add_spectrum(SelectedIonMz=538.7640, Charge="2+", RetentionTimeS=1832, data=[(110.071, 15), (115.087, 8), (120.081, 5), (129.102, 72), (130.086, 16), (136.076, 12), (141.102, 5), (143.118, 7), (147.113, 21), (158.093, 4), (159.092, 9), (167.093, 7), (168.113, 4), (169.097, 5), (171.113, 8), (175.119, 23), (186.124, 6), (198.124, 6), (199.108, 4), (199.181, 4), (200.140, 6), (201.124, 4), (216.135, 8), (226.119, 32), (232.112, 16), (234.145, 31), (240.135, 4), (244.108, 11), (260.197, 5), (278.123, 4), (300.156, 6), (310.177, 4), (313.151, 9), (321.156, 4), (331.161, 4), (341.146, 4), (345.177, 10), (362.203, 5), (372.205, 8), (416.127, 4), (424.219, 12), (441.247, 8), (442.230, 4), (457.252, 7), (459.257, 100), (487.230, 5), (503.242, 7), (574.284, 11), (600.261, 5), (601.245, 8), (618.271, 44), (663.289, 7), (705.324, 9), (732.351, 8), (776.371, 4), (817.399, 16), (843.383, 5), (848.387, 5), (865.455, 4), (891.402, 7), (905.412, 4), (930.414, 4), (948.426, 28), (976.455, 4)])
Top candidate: KGWMDPQSK
Certainty: almost certain, 99%
Could also be: nothing close
Molecular formula: C47H73N13O14S | Error: +1.3 ppm | Intensity explained: 68% | Cleavages seen: 8 of 8 | Taxon: Homo sapiens | Order not shown by the fragments: none
Peak annotations: 147.113 -> y1 | 234.145 -> y2 | 362.203 -> y3 | 459.257 -> y4 | 574.284 -> y5 | 705.324 -> y6 | 891.402 -> y7 | 948.426 -> y8 | 186.124 -> b2 | 372.205 -> b3 | 503.242 -> b4 | 618.271 -> b5 | 843.383 -> b7 | 930.414 -> b8 | 129.102 -> y1-H2O | 130.086 -> y1-NH3 | 216.135 -> y2-H2O | 345.177 -> y3-NH3 | 441.247 -> y4-H2O | 442.230 -> y4-NH3 | 168.113 -> b2-H2O | 169.097 -> b2-NH3 | 600.261 -> b5-H2O | 601.245 -> b5-NH3 | 198.124 -> int. PQ-CO | 226.119 -> int. PQ | 244.108 -> int. GW | 313.151 -> int. PQS | 341.146 -> int. DPQ | 159.092 -> Imm-W

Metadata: The sample was taken from Homo sapiens. Recorded for this sample: clinical group: histologically normal; time: adult; material: frontal cortex; extract: basic reversed-phase peptide fractionation; method: basic reversed-phase fractionation, LTQ Orbitrap Elite; fraction: 24. Peptides were produced with trypsin as the protease. The data were collected using HCD fragmentation.